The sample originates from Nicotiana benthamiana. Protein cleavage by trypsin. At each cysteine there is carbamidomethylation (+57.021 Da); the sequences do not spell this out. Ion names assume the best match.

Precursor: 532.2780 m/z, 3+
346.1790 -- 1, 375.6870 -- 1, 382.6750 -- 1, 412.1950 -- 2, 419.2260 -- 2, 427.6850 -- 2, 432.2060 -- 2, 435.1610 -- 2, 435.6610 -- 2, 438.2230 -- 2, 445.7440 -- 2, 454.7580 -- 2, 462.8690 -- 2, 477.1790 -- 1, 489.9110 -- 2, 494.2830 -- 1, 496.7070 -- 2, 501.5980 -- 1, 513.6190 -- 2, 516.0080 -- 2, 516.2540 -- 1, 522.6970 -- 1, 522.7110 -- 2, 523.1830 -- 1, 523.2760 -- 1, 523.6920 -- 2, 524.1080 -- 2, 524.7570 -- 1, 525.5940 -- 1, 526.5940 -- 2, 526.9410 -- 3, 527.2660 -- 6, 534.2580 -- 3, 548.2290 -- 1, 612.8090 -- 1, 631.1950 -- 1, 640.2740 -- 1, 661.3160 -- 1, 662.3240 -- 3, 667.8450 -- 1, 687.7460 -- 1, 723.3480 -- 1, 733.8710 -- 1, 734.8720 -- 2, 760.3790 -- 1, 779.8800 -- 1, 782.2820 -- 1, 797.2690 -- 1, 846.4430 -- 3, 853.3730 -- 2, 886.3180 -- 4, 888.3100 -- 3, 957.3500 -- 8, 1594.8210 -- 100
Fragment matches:
p: 1594.8210
y5: 662.3240
y4: 534.2580
y7: 846.4430
p-NH3(3+): 526.5940
y12(2+): 733.8710
y4-H2O: 516.2540
y11-NH3(2+): 661.3160
Top candidate: KKDFETAIQHYSK
Match probability: 0.90
PTMs: none | Elemental formula: C72H111N19O22 | Precursor error: -1.8 ppm | Intensity explained: 57% | Bond coverage: 4 of 12